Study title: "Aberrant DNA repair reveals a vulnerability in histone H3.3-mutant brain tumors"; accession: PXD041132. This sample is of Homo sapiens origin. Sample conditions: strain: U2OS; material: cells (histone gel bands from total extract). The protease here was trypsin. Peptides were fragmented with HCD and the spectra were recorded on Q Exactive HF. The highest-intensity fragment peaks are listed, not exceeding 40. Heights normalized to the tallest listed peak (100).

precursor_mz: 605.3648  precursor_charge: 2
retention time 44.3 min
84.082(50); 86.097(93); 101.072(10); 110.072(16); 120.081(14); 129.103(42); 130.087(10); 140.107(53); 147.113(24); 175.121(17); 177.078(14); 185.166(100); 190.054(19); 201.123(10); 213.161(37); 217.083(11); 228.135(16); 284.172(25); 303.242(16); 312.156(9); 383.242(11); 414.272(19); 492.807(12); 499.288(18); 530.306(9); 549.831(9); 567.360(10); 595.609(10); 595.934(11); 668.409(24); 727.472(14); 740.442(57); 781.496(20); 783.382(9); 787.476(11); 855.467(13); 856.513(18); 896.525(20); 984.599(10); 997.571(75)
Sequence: LVTDLTK[Propionyl]VHK
Posterior probability: 90%
Calculated monoisotopic mass: 1208.7129 Da
Precursor mass error: +1.8 ppm
Matched intensity: 62%
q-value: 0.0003
Neutral mass: 1208.715 Da
Order not fixed by the main ion series: L1-V2
Peak annotations: a2 (185.166), imm(L/I) (86.097), y8 (997.571), imm(K-NH3) (84.082), y1-H2O (129.103), b2 (213.161), y2 (284.172), y5 (668.409), y1 (147.113), y6 (781.496), y7 (896.525), y8++ (499.288), imm(H) (110.072), y3 (383.242), int. TD (217.083), y4 (567.360), int. VT (201.123), y1-NH3 (130.087)